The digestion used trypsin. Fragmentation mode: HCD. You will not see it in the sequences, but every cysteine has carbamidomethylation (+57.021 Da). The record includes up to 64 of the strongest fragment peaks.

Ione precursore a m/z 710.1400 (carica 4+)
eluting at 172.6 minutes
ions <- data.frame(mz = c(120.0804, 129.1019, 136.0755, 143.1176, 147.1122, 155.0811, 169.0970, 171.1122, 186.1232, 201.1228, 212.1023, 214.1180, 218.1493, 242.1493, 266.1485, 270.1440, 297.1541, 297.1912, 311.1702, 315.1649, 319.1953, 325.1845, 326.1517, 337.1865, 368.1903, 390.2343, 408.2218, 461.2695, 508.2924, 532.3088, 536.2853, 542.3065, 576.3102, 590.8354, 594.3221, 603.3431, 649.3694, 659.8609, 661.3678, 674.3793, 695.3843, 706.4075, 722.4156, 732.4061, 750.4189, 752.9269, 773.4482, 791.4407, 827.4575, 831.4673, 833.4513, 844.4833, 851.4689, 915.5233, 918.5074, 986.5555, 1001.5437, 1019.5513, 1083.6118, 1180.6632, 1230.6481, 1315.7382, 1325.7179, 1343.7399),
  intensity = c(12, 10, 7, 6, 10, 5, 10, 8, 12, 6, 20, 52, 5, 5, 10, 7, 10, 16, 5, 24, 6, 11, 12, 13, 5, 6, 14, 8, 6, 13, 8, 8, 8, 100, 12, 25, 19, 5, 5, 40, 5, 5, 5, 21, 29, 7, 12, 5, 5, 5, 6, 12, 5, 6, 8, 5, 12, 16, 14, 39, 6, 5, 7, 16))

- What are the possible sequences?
  1. [Carbamyl]-AVTPPMPLLTPATPGGLPPAAAVAAAAATAK (99%)

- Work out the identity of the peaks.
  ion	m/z
y1	147.1122
y2	218.1493
y3	319.1953
y4	390.2343
y5	461.2695
y6	532.3088
y7	603.3431
y8	674.3793
y9	773.4482
y10	844.4833
y11	915.5233
y12	986.5555
y13	1083.6118
y13++	542.3065
y14	1180.6632
y14++	590.8354
y18++	752.9269
b2	214.1180
b3	315.1649
y1-H2O	129.1019
y2-NH3	201.1228
y10-NH3	827.4575
b3-H2O	297.1541
a2	186.1232
internal-GL-CO	143.1176
internal-PG	155.0811
internal-PA	169.0970
internal-GL	171.1122
internal-PGG	212.1023
internal-AAV	242.1493
internal-PPA	266.1485
internal-TPA	270.1440
internal-PAAA	311.1702
internal-PGGL	325.1845
internal-PPM	326.1517
internal-PPAA	337.1865
internal-PPAAA	408.2218
internal-PPMPL	536.2853
internal-PPMPLL	649.3694